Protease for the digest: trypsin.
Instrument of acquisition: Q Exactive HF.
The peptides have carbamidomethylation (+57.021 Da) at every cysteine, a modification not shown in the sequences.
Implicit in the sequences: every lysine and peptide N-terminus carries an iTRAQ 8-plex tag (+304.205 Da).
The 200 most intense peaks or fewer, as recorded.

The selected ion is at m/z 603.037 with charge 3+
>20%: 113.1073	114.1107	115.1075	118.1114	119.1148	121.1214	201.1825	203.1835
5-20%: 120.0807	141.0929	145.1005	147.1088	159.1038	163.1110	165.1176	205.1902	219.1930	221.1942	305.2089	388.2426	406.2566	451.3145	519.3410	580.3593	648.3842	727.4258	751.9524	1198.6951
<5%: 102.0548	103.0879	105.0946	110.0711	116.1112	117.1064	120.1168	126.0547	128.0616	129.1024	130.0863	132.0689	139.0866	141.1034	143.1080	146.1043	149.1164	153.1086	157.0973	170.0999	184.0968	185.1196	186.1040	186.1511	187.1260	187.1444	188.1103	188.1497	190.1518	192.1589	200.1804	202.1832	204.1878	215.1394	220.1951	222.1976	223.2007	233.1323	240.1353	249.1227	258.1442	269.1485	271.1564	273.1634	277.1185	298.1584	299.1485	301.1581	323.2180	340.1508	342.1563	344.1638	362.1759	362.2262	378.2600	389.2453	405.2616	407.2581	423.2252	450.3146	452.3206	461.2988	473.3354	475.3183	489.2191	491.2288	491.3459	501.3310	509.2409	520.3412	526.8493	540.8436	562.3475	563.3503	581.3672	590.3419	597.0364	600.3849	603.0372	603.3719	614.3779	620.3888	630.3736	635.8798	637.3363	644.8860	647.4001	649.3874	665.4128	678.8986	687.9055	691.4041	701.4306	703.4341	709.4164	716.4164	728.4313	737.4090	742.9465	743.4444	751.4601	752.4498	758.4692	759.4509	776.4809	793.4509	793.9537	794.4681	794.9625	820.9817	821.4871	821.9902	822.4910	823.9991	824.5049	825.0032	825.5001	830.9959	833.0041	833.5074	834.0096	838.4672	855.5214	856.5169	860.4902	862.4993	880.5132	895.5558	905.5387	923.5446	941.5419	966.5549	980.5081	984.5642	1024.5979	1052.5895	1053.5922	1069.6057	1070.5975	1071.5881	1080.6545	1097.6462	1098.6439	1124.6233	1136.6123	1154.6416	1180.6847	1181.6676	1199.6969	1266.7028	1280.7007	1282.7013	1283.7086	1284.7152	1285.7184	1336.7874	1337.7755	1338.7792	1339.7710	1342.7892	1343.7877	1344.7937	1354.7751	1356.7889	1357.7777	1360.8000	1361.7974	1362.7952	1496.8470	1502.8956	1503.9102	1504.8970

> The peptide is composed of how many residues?
It has 7 residues.

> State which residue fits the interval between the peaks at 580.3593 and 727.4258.
The residue mass of phenylalanine (F) is 147.0684, which matches the gap of 147.0665.

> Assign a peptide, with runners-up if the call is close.
TIEKFEK
Chance of being right: 99%

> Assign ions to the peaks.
[(102.0548, "immonium E"), (113.1073, "reporter"), (114.1107, "reporter"), (115.1075, "reporter"), (116.1112, "reporter"), (117.1064, "reporter"), (118.1114, "reporter"), (119.1148, "reporter"), (120.1168, "reporter"), (121.1214, "reporter"), (305.2089, "intact tag"), (378.2600, "a1"), (406.2566, "b1"), (407.2581, "b1 M+1"), (451.3145, "y1"), (452.3206, "y1 M+1"), (491.3459, "a2"), (501.3310, "b2-H2O"), (519.3410, "b2"), (520.3412, "b2 M+1"), (540.8436, "b4++"), (562.3475, "y2-H2O"), (563.3503, "y2-H2O M+1"), (580.3593, "y2"), (581.3672, "y2 M+1"), (597.0364, "precursor-H2O+++"), (603.0372, "precursor+++"), (603.3719, "precursor+++ M+1"), (614.3779, "b5++"), (620.3888, "a3"), (630.3736, "b3-H2O"), (635.8798, "y5-H2O++"), (644.8860, "y5++"), (648.3842, "b3"), (649.3874, "b3 M+1"), (678.8986, "b6++"), (701.4306, "y6++"), (709.4164, "y3-H2O"), (727.4258, "y3"), (728.4313, "y3 M+1"), (1338.7792, "b6-H2O"), (1339.7710, "b6-H2O M+1"), (1356.7889, "b6")]

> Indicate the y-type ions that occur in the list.
y1, y2, y3, y5 and y6.

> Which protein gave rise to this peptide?
Tr-type G domain-containing protein (A0A8C2NX36), residues 38 to 44 (not unique: other genes encoding it, 13).

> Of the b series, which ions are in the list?
b1, b2, b3, b4, b5 and b6.

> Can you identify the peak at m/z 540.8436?
m/z 540.8436: b4++, the first 4 residues (TIEK), charge 2+.